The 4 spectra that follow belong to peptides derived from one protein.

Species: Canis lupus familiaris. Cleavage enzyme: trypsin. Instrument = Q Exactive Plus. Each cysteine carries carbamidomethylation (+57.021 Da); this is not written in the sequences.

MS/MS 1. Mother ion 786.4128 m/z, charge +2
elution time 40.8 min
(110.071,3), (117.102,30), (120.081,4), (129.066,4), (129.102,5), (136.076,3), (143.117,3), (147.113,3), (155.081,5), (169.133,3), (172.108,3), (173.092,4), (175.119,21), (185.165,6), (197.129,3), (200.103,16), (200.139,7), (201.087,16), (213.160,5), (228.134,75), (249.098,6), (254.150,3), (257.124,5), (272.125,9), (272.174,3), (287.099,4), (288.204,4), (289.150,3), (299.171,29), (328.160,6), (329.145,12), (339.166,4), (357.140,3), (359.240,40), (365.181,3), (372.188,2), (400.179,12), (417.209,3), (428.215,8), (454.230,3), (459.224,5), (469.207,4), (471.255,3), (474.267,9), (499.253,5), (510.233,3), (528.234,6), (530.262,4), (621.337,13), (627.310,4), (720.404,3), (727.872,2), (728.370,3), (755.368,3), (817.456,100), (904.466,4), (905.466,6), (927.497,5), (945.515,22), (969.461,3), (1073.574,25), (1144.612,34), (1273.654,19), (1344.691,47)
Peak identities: 175.119 [y1], 288.204 [y2], 359.240 [y3], 474.267 [y4], 621.337 [y5], 720.404 [y6], 817.456 [y7], 945.515 [y8], 1073.574 [y9], 1144.612 [y10], 1273.654 [y11], 1344.691 [y12], 228.134 [b2], 299.171 [b3], 428.215 [b4], 499.253 [b5], 627.310 [b6], 755.368 [b7], 927.497 [y8-H2O], 727.872 [y13-H2O 2+], 728.370 [y13-NH3 2+], 200.139 [a2], 471.255 [a5], 169.133 [int PV-CO], 172.108 [int QA-CO], 173.092 [int AE-CO], 197.129 [int PV], 200.103 [int QA], 201.087 [int AE], 257.124 [int QQ], 272.125 [int AEA], 328.160 [int AQQ], 329.145 [int QAE], 400.179 [int QAEA], 459.224 [int PVFD], 530.262 [int PVFDA], 120.081 [imm F]
Call: VQAEAQQPVFDALR
Confidence: 99%

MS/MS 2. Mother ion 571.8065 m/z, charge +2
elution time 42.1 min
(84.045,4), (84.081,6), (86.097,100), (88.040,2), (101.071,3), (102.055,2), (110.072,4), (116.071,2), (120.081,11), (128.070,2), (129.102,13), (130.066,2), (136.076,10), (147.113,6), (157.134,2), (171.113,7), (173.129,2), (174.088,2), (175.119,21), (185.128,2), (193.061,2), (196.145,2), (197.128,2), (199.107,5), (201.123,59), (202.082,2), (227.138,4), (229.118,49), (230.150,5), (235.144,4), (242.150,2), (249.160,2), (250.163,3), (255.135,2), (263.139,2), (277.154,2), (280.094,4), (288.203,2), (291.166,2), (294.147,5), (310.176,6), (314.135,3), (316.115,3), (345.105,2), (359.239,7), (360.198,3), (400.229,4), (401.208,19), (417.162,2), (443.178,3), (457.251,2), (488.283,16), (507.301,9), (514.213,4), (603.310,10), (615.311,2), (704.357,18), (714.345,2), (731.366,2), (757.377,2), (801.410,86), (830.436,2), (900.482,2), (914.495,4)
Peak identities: 175.119 [y1], 288.203 [y2], 359.239 [y3], 488.283 [y4], 603.310 [y5], 704.357 [y6], 801.410 [y7], 401.208 [y7 2+], 914.495 [y8], 229.118 [b2], 88.040 [a1], 201.123 [a2], 157.134 [int AL-CO], 171.113 [int PT-CO], 185.128 [int AL], 199.107 [int PT], 314.135 [int PTD], 316.115 [int DEA], 417.162 [int TDEA], 443.178 [int PTDE], 514.213 [int PTDEA], 84.045 [imm E-H2O], 86.097 [imm L/I], 102.055 [imm E]
Call: DLIPTDEALR
Confidence: 99%

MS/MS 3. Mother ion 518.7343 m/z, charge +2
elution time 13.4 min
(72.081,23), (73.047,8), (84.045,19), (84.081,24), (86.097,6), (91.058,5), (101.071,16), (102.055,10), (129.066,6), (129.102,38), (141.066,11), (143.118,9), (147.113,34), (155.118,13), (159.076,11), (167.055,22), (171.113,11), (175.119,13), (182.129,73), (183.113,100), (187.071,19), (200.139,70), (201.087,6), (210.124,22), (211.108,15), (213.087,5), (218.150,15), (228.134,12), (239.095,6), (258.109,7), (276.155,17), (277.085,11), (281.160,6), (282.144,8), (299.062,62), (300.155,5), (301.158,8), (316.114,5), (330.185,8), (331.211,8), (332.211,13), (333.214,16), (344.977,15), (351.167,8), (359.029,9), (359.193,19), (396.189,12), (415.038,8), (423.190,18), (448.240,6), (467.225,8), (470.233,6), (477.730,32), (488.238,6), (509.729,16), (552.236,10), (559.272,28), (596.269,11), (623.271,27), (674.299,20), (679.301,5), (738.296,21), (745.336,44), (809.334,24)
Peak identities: 147.113 [y1], 276.155 [y2], 423.190 [y3], 552.236 [y4], 623.271 [y5], 738.296 [y6], 809.334 [y7], 228.134 [b2], 129.102 [y1-H2O], 359.193 [y3-CH4SO], 488.238 [y4-CH4SO], 559.272 [y5-CH4SO], 674.299 [y6-CH4SO], 745.336 [y7-CH4SO], 210.124 [b2-H2O], 211.108 [b2-NH3], 281.160 [b3-H2O], 282.144 [b3-NH3], 396.189 [b4-H2O], 467.225 [b5-H2O], 596.269 [b6-H2O], 101.071 [a1], 200.139 [a2], 509.729 [parent-H2O 2+], 258.109 [int ADA], 316.114 [int DAE], 72.081 [imm V], 84.045 [imm E-H2O], 84.081 [imm K-NH3], 102.055 [imm E]
Call: QVADAEM(ox)EK
Confidence: 99%

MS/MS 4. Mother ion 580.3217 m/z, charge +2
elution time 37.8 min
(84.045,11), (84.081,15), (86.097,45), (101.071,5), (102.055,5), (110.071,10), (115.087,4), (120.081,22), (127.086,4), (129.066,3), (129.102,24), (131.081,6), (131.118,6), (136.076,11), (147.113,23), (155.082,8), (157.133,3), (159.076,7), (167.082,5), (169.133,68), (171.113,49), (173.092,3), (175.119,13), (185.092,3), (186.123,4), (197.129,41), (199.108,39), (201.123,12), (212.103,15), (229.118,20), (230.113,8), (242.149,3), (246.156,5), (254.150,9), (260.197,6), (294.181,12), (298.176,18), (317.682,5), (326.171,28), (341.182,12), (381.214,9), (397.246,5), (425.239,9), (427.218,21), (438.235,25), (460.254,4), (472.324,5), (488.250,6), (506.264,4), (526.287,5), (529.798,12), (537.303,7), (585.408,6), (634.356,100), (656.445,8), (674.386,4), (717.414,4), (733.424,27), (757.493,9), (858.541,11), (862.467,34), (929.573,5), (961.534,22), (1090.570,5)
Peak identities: 147.113 [y1], 294.181 [y2], 381.214 [y3], 438.235 [y4], 537.303 [y5], 634.356 [y6], 317.682 [y6 2+], 733.424 [y7], 862.467 [y8], 961.534 [y9], 529.798 [y10 2+], 199.108 [b2], 298.176 [b3], 427.218 [b4], 526.287 [b5], 129.102 [y1-H2O], 171.113 [a2], 169.133 [int PV-CO], 197.129 [int PV], 201.123 [int VE-CO], 229.118 [int VE], 254.150 [int PVG], 326.171 [int PVE], 341.182 [int PVGS], 425.239 [int PVEV], 488.250 [int PVGSF], 84.045 [imm E-H2O], 84.081 [imm K-NH3], 102.055 [imm E], 120.081 [imm F]
Call: TPVEVPVGSFK
Confidence: 99%
Probably mixed in: ASAATTAILIAR [z=2] - 159.076 [b2], 175.119 [y1], 230.113 [b3], 246.156 [y2], 472.324 [y4], 585.408 [y5], 656.445 [y6], 757.493 [y7], 858.541 [y8], 929.573 [y9]

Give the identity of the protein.
Plectin (PLEC, A0A8I3N0L9).